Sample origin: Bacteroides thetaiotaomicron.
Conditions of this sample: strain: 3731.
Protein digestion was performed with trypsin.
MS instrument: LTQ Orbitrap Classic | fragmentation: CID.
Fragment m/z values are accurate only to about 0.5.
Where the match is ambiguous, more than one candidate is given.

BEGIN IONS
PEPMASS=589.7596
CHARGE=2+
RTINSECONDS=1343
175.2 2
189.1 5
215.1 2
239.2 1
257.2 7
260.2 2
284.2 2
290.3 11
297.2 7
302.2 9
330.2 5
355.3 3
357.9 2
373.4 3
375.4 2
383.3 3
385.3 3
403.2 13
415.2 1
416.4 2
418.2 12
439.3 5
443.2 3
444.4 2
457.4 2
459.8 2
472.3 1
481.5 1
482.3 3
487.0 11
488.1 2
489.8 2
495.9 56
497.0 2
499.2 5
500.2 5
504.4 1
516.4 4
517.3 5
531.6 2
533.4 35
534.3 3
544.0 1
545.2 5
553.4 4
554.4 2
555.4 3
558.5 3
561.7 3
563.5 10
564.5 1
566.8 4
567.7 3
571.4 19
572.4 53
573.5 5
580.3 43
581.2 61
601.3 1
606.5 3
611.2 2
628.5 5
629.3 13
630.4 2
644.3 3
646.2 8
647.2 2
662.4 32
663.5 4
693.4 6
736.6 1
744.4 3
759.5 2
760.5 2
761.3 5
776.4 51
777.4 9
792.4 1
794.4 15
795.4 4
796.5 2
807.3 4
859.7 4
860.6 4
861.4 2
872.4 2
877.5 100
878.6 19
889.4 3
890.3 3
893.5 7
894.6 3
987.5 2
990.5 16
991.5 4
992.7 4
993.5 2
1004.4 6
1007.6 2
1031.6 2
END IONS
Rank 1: GMITNEDQDR
Posterior probability: 0.99
Mods: none
Mass error: +1.1 ppm
Intensity explained: 61%
Neutral mass: 1177.505 Da
Peaks accounted for:
877.5: y7
581.2: precursor-H2O^2
495.9: y8^2
776.4: y6
533.4: y4
662.4: y5
878.6: y7 13C
990.5: y8
629.3: b6-NH3
403.2: b4
418.2: y3
290.3: y2
487.0: y8-H2O^2
777.4: y6 13C
302.2: b3
1004.4: b9
761.3: b7
517.3: b5
189.1: b2
628.5: b6-H2O
663.5: y5 13C
991.5: y8 13C
889.4: b8
644.3: y5-H2O
744.4: b7-NH3
534.3: y4 13C
385.3: b4-H2O
375.4: a4
284.2: b3-H2O
872.4: b8-NH3
630.4: b6-NH3 13C